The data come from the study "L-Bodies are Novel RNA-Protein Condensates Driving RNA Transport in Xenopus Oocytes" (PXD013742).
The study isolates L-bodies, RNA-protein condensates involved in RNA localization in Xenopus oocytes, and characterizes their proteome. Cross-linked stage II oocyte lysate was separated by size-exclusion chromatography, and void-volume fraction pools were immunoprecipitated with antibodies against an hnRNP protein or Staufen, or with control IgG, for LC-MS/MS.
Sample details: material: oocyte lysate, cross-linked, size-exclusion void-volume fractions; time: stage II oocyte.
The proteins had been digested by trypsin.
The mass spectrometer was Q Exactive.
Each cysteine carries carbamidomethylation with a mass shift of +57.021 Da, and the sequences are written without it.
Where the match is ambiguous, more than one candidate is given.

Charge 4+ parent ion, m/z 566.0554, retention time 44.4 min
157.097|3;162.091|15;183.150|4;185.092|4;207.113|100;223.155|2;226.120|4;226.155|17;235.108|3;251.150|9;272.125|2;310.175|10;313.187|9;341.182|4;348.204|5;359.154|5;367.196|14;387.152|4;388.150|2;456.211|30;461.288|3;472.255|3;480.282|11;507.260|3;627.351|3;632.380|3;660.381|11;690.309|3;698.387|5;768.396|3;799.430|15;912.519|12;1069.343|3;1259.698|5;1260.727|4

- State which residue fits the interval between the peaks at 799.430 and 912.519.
  The gap equals 113.089 and corresponds to leucine or isoleucine (L/I), which has a residue mass of 113.084.

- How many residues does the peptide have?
  A total of 20 residues.

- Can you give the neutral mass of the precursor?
  Neutral mass: 2260.192 Da; formula: (m/z − 1.00728) × 4.

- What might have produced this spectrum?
  1. SFPKDDPSKPIHLTAFLGYK, firm

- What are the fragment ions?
  PS-CO internal (157.10) | PS internal (185.09) | a2 (207.11) | IH-CO internal (223.16) | PK internal (226.16) | b2 (235.11) | IH internal (251.15) | y2 (310.18) | PSK internal (313.19) | y6-NH3++ (341.18) | PIH internal (348.20) | KDD internal (359.15) | y3 (367.20) | PKDD internal (456.21) | PIHL internal (461.29) | y4 (480.28) | y5 (627.35) | PSKPIH internal (660.38) | b6 (690.31) | y6 (698.39) | y7 (799.43) | y8 (912.52)